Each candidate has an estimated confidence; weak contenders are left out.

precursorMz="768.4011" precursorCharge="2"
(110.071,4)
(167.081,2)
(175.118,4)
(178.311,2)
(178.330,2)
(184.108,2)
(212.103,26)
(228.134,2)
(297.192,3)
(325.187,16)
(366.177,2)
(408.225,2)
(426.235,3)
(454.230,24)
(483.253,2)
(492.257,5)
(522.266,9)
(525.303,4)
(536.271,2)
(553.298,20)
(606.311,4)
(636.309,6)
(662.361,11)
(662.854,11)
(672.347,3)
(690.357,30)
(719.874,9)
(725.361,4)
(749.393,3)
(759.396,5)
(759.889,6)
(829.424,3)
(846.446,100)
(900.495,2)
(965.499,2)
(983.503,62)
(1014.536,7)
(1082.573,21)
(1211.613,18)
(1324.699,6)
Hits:
1. PNIEVHPLNPYSR (prob. 99%)
Mods: none
Matched intensity: 97%
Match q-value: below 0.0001
Protein match: [histone H3]-trimethyl-L-lysine(4) demethylase (FGENESH: predicted gene_7.265, A0A0K3CE53)
Neutral mass: 1534.788 Da
Specificity: one end was not made by the enzyme
Residues the ladder does not order: P10-S12
Interpreted peaks: 110.071 [Imm-H], 175.118 [y1], 184.108 [a2], 212.103 [b2], 228.134 [int(NI)], 297.192 [a3], 325.187 [b3], 366.177 [int(EVH)], 426.235 [a4], 454.230 [b4], 483.253 [y8-H2O^2+], 492.257 [y8^2+], 522.266 [y4], 525.303 [a5], 536.271 [b5-NH3], 553.298 [b5], 606.311 [y10^2+], 636.309 [y5], 662.361 [a6], 662.854 [y11^2+], 672.347 [b6-H2O], 690.357 [b6], 719.874 [y12^2+], 749.393 [y6], 759.396 [p-H2O^2+], 759.889 [p-NH3^2+], 829.424 [y7-NH3], 846.446 [y7], 900.495 [b8], 965.499 [y8-H2O], 983.503 [y8], 1014.536 [b9], 1082.573 [y9], 1211.613 [y10], 1324.699 [y11]

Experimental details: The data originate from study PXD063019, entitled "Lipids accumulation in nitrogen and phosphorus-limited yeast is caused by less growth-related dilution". The study covers Yarrowia lipolytica and Rhodotorula toruloides. Sample details: strain: IFO0880; material: cells; method: label-free data-dependent acquisition, Orbitrap Fusion Lumos. Cleaved with trypsin. Acquired with HCD fragmentation.